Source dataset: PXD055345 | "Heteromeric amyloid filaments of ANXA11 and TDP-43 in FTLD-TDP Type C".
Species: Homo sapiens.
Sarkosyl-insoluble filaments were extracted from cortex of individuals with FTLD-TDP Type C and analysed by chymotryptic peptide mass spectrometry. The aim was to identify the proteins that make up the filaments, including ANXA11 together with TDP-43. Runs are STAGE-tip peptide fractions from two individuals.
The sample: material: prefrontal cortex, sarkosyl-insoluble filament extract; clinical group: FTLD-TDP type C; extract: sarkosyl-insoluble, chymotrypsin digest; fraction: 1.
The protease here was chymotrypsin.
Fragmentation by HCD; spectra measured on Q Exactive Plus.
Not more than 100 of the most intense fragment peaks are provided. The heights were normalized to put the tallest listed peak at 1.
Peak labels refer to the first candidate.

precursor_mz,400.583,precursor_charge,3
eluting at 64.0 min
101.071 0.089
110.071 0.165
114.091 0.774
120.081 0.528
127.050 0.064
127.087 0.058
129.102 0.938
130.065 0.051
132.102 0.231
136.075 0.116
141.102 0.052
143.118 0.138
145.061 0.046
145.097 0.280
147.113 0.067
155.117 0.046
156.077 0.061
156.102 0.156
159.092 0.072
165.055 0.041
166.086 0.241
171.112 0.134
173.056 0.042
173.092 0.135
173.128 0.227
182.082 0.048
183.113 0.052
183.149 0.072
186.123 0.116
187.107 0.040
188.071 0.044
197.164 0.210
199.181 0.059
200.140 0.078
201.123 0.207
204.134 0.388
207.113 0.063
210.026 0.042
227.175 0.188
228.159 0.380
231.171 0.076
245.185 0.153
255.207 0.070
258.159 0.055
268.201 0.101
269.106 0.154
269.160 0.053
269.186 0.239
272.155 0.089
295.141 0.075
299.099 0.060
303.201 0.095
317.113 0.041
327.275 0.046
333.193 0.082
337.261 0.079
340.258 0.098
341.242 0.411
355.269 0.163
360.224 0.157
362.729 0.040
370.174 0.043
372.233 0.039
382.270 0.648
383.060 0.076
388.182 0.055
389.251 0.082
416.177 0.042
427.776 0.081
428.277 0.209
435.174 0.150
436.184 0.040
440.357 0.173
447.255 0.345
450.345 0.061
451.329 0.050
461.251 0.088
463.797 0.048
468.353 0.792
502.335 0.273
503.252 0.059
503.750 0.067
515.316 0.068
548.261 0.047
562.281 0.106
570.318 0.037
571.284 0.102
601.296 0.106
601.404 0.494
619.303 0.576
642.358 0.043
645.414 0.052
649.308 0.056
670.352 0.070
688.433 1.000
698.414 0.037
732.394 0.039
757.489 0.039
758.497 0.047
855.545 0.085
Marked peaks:
147.113	y1 +K
204.134	y2 +G
303.201	y3 +V
360.224	y4 +G
447.255	y5 +S
562.281	y6 +D
619.303	y7 +G
732.394	y8 +I
355.269	b3 +KLL
468.353	b4 +L
129.102	y1-H2O
186.123	y2-H2O
187.107	y2-NH3
601.296	y7-H2O
337.261	b3-H2O
450.345	b4-H2O
451.329	b4-NH3
327.275	a3
440.357	a4
340.258	internal LLL
Shortlist:
#1 KLLLIGDSGVGK (confidence 75%)
#2 KLLIIGDSGVGK (confidence 25%)
These differ only by I and L, which have the same mass.